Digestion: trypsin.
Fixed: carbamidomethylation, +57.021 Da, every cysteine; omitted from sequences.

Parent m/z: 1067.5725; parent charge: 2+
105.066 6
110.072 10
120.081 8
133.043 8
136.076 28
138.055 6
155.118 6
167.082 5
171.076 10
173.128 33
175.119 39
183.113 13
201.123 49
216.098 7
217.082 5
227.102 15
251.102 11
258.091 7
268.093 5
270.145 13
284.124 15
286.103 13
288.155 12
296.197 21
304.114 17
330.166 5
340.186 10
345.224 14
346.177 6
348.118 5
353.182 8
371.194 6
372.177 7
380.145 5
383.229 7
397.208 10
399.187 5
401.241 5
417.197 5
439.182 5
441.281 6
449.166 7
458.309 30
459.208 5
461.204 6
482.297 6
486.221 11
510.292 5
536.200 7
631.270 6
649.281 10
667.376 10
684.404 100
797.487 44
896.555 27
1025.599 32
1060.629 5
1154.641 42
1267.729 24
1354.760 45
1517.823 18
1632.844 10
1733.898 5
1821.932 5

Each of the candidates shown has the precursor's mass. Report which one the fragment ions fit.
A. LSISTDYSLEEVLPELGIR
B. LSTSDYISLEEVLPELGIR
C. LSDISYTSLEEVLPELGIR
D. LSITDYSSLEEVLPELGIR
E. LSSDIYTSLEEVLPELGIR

A, peptide LSISTDYSLEEVLPELGIR.

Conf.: very strong
Peak labels:
136.08	Imm-Y
173.13	a2
175.12	y1
183.11	b2-H2O
201.12	b2
217.08	internal TD
227.10	internal PE
251.10	internal YS
270.15	internal SIS-H2O
286.10	internal STD-H2O
288.16	internal SIS
296.20	b3-H2O
304.11	internal STD
330.17	internal SLE
340.19	internal LPE
345.22	y3
372.18	internal LEE
380.15	internal TDY
383.23	b4-H2O
397.21	internal PELG
401.24	b4
417.20	internal ISTD
441.28	y4-NH3
458.31	y4
459.21	internal SLEE
510.29	internal PELGI
667.38	y6-NH3
684.40	y6
797.49	y7
896.56	y8
1025.60	y9
1154.64	y10
1267.73	y11
1354.76	y12
1517.82	y13
1632.84	y14
1733.90	y15